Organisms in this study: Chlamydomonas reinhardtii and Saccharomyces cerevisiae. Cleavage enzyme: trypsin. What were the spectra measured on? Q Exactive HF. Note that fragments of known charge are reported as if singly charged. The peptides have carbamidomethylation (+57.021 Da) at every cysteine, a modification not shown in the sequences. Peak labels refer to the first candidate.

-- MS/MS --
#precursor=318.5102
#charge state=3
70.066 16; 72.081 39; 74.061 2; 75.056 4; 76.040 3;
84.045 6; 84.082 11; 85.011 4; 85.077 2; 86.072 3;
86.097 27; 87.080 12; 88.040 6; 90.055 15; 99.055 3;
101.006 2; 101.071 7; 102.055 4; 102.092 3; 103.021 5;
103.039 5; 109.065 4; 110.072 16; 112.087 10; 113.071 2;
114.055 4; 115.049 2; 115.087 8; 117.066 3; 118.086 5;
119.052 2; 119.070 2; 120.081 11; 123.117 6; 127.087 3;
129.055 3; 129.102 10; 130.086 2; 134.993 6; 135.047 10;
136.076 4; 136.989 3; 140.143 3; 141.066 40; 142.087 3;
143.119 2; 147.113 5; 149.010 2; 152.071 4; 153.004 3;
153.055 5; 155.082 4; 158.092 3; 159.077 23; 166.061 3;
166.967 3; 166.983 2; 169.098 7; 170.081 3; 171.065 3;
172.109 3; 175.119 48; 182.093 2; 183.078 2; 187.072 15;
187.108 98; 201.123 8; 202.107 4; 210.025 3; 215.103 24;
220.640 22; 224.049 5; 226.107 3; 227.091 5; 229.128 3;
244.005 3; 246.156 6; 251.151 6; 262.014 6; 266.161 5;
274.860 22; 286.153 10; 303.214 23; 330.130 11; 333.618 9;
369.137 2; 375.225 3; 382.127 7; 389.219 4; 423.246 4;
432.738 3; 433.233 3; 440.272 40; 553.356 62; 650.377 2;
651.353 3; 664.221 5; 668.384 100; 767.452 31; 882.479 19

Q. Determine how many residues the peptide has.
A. It has 8 residues.

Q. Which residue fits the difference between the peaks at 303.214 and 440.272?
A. The step is 137.058; histidine (H) has residue mass 137.059 and matches it.

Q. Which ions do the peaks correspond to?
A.
* 175.119 = y1 +R
* 303.214 = y2 +K
* 440.272 = y3 +H
* 220.640 = y3++
* 553.356 = y4 +L
* 668.384 = y5 +D
* 767.452 = y6 +V
* 882.479 = y7 +D
* 187.072 = b2 +AD
* 158.092 = y1-NH3
* 423.246 = y3-NH3
* 650.377 = y5-H2O
* 651.353 = y5-NH3
* 375.225 = y6-H2O++
* 432.738 = y7-H2O++
* 433.233 = y7-NH3++
* 159.077 = a2
* 187.108 = int DV-CO
* 215.103 = int DV
* 251.151 = int LH
* 266.161 = int HK
* 330.130 = int DVD
* 72.081 = imm V
* 84.082 = imm K-NH3
* 86.097 = imm L/I
* 88.040 = imm D
* 110.072 = imm H
* 112.087 = imm R-NH3

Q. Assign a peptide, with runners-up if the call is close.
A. ADVDLHKR
Probability correct: 0.99

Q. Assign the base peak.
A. The ion observed at m/z 668.384 is y5. It represents the last 5 residues (DLHKR), charge 1+.

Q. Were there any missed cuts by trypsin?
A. 1 missed, following K7.

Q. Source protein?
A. Small ribosomal subunit protein uS13A (RPS18A, P0CX55, Saccharomyces cerevisiae), residues 50 to 57.